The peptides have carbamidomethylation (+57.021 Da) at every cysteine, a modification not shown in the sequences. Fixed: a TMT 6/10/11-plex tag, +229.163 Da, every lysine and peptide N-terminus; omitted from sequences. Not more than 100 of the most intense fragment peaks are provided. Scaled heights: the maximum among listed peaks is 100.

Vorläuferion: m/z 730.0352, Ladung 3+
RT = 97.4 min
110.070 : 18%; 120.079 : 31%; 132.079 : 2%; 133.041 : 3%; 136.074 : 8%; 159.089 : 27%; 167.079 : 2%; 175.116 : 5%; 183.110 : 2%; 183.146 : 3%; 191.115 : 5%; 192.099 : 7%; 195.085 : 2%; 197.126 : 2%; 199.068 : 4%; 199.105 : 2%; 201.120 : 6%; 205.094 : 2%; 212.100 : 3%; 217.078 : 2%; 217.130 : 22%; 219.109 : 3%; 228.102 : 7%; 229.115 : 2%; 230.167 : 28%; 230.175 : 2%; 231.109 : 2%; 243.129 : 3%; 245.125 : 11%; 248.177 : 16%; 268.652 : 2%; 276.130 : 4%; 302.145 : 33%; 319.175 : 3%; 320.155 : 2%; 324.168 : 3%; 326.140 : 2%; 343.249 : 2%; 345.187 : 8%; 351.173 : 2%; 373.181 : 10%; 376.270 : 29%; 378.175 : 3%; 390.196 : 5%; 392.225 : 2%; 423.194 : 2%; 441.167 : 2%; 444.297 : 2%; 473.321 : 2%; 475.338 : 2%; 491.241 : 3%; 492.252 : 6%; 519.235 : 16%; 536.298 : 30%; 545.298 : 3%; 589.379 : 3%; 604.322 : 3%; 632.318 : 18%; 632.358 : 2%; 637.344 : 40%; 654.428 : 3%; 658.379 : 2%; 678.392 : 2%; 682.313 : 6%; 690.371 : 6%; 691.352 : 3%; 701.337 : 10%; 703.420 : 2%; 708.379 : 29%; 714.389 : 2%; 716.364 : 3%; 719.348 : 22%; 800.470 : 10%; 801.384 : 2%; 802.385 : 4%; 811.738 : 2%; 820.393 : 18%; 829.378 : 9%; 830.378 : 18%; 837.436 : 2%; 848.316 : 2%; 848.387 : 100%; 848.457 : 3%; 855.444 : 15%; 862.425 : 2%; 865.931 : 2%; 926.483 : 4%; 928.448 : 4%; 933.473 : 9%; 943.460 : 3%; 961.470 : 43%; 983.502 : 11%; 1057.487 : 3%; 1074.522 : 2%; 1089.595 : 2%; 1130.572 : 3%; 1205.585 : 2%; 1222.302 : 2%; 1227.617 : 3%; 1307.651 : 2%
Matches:
- CELSEIPFGAFATCK, confident
Calculated monoisotopic mass: 2187.1110 Da
Mass error: -12.4 ppm
Bond coverage: 14 of 14
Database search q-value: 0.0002
Ion assignments: 376.270 = y1; 536.298 = y2; 268.652 = y2^2; 637.344 = y3; 319.175 = y3^2; 708.379 = y4; 855.444 = y5; 926.483 = y6; 983.502 = y7; 492.252 = y7^2; 1130.572 = y8; 1227.617 = y9; 390.196 = b1; 519.235 = b2; 632.318 = b3; 719.348 = b4; 848.387 = b5; 961.470 = b6; 1205.585 = b8; 690.371 = y4-H2O; 691.352 = y4-NH3; 837.436 = y5-H2O; 701.337 = b4-H2O; 830.378 = b5-H2O; 943.460 = b6-H2O; 491.241 = a2; 604.322 = a3; 820.393 = a5; 933.473 = a6; 183.110 = internal LS-H2O; 191.115 = internal AF-CO; 199.068 = internal SE-H2O; 201.120 = internal LS; 205.094 = internal FG; 217.078 = internal SE; 217.130 = internal PF-CO; 219.109 = internal AF; 243.129 = internal EL; 245.125 = internal PF; 276.130 = internal FGA; 302.145 = internal PFG; 320.155 = internal FAT; 373.181 = internal PFGA; 423.194 = internal FGAF; 120.079 = imm. F; 133.041 = imm. C(cam); 230.167 = tag ion

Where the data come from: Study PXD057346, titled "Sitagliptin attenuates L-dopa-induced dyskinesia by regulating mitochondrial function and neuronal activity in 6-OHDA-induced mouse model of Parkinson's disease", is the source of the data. The sample material stems from Mus musculus. Sample details: run type: fraction series; material: striatum; mixed conditions: vehicle + L-dopa and sitagliptin + L-dopa; fraction: fraction 09. Protease for the digest: trypsin. Fragmentation: HCD; instrument: Orbitrap Exploris 240.